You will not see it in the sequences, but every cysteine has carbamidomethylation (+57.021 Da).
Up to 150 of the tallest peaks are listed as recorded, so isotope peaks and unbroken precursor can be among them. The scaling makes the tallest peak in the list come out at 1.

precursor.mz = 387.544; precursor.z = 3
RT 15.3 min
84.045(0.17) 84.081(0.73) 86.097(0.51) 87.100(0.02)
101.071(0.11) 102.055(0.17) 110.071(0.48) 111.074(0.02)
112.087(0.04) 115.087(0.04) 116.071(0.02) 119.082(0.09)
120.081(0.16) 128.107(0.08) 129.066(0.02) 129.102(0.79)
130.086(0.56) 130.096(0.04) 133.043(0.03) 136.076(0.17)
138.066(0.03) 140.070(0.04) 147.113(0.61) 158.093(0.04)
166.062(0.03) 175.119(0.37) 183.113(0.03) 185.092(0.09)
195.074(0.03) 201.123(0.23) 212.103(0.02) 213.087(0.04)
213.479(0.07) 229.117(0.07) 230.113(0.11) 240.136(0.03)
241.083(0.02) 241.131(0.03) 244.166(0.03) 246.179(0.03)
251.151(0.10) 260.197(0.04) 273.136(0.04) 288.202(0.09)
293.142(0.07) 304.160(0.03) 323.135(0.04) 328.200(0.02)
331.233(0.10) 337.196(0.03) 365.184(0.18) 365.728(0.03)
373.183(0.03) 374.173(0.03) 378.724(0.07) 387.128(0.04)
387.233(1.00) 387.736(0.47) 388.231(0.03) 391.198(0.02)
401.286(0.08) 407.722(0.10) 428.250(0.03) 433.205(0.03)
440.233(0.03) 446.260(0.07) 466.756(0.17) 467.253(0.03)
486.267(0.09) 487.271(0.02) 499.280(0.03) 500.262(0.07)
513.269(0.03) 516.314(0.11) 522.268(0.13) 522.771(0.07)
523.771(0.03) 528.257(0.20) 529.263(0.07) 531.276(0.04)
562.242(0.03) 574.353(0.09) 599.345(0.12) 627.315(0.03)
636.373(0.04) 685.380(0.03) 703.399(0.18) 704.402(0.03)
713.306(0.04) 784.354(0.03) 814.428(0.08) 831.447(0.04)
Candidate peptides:
  VETQEKDALK (firm, 99%)
Modified residues: none
Chemical formula: C49H85N13O19
Explained intensity: 48%
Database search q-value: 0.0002
Order not shown by the fragments: none
Peaks accounted for: 84.045 is imm E-H2O | 84.081 is imm K-NH3 | 86.097 is imm L/I | 87.100 is imm L/I 13C | 101.071 is imm Q | 102.055 is imm E | 129.102 is y_1-H2O | 130.086 is y_1-NH3 | 147.113 is y_1 | 201.123 is a_2 | 229.117 is b_2 | 260.197 is y_2 | 331.233 is y_3 | 407.722 is y_7-NH3 2+ | 428.250 is y_4-H2O | 446.260 is y_4 | 466.756 is y_8 2+ | 467.253 is y_8 2+ 13C | 522.268 is y_9-H2O 2+ | 522.771 is y_9-H2O 2+ 13C | 531.276 is y_9 2+ | 574.353 is y_5 | 685.380 is y_6-H2O | 703.399 is y_6 | 704.402 is y_6 13C | 814.428 is y_7-NH3 | 831.447 is y_7

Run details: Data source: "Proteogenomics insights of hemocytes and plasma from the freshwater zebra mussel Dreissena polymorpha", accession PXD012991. Species of origin: Dreissena polymorpha. Digested with trypsin. Data were collected on Q Exactive.